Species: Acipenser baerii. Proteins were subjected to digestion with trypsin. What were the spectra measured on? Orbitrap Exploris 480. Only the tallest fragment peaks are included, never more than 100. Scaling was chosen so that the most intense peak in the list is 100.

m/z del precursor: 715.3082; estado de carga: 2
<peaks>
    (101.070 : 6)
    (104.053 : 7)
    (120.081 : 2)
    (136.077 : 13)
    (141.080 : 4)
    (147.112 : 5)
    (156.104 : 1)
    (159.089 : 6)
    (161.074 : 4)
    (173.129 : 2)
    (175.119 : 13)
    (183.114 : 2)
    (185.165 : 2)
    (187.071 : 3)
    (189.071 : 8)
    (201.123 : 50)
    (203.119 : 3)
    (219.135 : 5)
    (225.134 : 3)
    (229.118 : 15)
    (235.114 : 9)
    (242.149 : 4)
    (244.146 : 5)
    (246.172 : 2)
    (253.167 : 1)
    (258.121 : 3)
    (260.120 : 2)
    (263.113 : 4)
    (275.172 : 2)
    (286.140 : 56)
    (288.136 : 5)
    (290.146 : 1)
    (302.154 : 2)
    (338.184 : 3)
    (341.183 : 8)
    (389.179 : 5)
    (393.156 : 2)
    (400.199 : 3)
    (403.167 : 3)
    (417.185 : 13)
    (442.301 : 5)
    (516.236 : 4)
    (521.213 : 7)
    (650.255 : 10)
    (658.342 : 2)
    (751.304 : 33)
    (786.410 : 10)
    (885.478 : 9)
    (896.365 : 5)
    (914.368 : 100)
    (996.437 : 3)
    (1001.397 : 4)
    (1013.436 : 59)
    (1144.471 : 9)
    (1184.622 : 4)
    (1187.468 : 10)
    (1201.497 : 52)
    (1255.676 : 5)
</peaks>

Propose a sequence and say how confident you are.
DIGMVYTEQCDR [99%]

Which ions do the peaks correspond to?
imm(Q) at 101.070 | imm(M) at 104.053 | imm(Y) at 136.077 | internal-GM-CO at 161.074 | y1 at 175.119 | internal-GM at 189.071 | a2 at 201.123 | b2 at 229.118 | b3 at 286.140 | internal-GMV at 288.136 | y2 at 290.146 | internal-IGM at 302.154 | y3 at 393.156 | b4 at 417.185 | y4 at 521.213 | y5 at 650.255 | y6 at 751.304 | y7-H2O at 896.365 | y7 at 914.368 | y8 at 1013.436 | y9 at 1144.471 | y10 at 1201.497

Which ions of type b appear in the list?
b2, b3 and b4.

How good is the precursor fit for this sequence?
Theory gives m/z 715.3080; the error is then +0.3 ppm.

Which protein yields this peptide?
Guanylate cyclase (EOD39_8564, A0A662YZ26, Acipenser ruthenus), residues 1476 to 1487; number of other genes with the same peptide: 1.

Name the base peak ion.
At m/z 914.368: y7, corresponding to the last 7 residues (YTEQCDR), charge 1+.